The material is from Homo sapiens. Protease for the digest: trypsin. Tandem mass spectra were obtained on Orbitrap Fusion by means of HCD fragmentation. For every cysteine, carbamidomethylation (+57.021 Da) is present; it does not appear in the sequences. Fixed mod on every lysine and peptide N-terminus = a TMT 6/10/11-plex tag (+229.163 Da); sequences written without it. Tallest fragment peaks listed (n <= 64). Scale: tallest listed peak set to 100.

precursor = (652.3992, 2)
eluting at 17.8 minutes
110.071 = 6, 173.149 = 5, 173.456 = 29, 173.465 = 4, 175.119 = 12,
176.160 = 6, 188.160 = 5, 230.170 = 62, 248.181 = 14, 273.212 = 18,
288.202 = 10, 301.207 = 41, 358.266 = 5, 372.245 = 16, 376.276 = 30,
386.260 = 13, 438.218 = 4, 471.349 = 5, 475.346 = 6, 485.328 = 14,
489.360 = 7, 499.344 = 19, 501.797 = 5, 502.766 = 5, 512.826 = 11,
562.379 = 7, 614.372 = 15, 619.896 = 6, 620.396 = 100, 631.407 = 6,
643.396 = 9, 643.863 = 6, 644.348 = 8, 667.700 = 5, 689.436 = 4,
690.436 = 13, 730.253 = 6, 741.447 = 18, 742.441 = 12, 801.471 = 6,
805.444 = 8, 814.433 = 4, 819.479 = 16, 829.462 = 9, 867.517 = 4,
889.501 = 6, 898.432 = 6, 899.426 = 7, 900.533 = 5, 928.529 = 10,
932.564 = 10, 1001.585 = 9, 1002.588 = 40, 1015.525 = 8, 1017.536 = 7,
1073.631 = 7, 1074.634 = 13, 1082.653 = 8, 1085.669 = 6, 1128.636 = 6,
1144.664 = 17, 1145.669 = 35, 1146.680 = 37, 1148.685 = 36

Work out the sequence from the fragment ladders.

The precursor sits at m/z 652.3992 with charge 2+, so the neutral mass is 1302.784 Da.

Reading the y ions from the C-terminus, with water plus a proton (19.018) as the start:
y1 376.276: +357.258 = K(+229.16)
y2 475.346: +99.070 = V
y3 562.379: +87.033 = S
y4 690.436: +128.057 = Q
y5 819.479: +129.043 = E
y6 932.564: +113.085 = L/I
Remaining mass between the last y ion and MH+: 371.23 = a mass that would fit A + A, after taking off the terminal +229.16

The b ladder begins at 1.007 (a proton) and is read from the N-terminus:
b1 301.207: +300.200 = A with the terminal +229.16
b2 372.245: +71.038 = A
b3 485.328: +113.083 = L/I
b4 614.372: +129.044 = E
b6 829.462: +215.090 = a gap that may be N + T, or Q + S (this step gives no order)
b7 928.529: +99.067 = V
Final b -> MH+ less water: 357.25 = K(+229.16)

Peptide: AAIEQSVK | calculated mass: 1302.791 Da. These steps cannot tell L from I.

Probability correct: 90%
Peaks accounted for: 376.28 -> y1 +K, 475.35 -> y2 +V, 562.38 -> y3 +S, 690.44 -> y4 +Q, 819.48 -> y5 +E, 932.56 -> y6 +I, 301.21 -> b1 +A, 372.25 -> b2 +A, 485.33 -> b3 +I, 614.37 -> b4 +E, 829.46 -> b6 +QS, 928.53 -> b7 +V, 358.27 -> y1-18, 801.47 -> y5-18, 273.21 -> a1, 900.53 -> a7, 643.40 -> precursor-18^2, 230.17 -> whole tag